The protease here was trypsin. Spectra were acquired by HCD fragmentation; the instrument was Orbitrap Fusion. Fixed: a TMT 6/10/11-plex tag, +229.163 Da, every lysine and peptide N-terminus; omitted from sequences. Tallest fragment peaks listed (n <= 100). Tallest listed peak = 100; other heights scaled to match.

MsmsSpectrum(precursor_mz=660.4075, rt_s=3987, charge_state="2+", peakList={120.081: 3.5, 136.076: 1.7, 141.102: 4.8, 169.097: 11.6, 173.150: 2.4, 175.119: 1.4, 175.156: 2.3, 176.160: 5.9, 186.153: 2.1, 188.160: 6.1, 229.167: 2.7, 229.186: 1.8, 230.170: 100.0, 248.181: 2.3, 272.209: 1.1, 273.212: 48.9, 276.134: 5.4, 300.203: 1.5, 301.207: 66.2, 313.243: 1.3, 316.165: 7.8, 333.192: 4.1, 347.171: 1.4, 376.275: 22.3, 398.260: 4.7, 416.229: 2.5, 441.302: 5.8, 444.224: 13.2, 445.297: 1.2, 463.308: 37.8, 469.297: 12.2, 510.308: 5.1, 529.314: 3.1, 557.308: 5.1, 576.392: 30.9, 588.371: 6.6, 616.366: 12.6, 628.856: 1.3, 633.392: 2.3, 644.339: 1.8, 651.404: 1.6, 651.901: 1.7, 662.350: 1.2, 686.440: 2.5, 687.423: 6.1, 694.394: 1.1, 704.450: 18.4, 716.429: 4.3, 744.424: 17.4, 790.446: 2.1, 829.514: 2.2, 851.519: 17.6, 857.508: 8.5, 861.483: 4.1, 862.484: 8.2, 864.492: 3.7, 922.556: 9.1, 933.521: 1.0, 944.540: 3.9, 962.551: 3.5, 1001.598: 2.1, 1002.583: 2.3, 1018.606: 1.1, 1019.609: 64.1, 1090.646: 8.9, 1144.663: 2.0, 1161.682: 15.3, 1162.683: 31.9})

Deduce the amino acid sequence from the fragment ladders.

Precursor neutral mass is 1318.800 Da (m/z 660.4075, charge state 2+).

Series: y; read from: C-terminus; start: water plus a proton (19.018):
y1 376.275: +357.257 = K(+229.16)
y2 463.308: +87.033 = S
y3 576.392: +113.084 = L/I
y4 704.450: +128.058 = Q
y5 851.519: +147.069 = F
y6 922.556: +71.037 = A
y7 1019.609: +97.053 = P
Taking the last y ion from MH+ leaves 300.20 = A with the terminal +229.16

Take a proton (1.007) as the start and read the b series from the N-terminus:
b1 301.207: +300.200 = A with the terminal +229.16
b2 398.260: +97.053 = P
b3 469.297: +71.037 = A
b4 616.366: +147.069 = F
b5 744.424: +128.058 = Q
b6 857.508: +113.084 = L/I
b7 944.540: +87.032 = S
End of the b ladder to MH+ - H2O: 357.26 = K(+229.16)

Peptide: APAFQLSK | calculated mass: 1318.801 Da. The ladders do not distinguish L from I.

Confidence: 0.99
Marked peaks: y1 at 376.275, y2 at 463.308, y3 at 576.392, y4 at 704.450, y5 at 851.519, y6 at 922.556, y7 at 1019.609, y7 2+ at 510.308, b1 at 301.207, b2 at 398.260, b3 at 469.297, b4 at 616.366, b5 at 744.424, b6 at 857.508, b7 at 944.540, y2-H2O at 445.297, y4-H2O at 686.440, y4-NH3 at 687.423, y7-H2O at 1001.598, y7-NH3 at 1002.583, a1 at 273.212, a3 at 441.302, a4 at 588.371, a5 at 716.429, a6 at 829.514, p-H2O 2+ at 651.404, p-NH3 2+ at 651.901, internal PA-CO at 141.102, internal PA at 169.097, internal FQ at 276.134, internal PAF at 316.165, internal AFQ at 347.171, internal PAFQ at 444.224, internal PAFQL at 557.308, internal PAFQLS at 644.339, imm. F at 120.081, tag ion at 230.170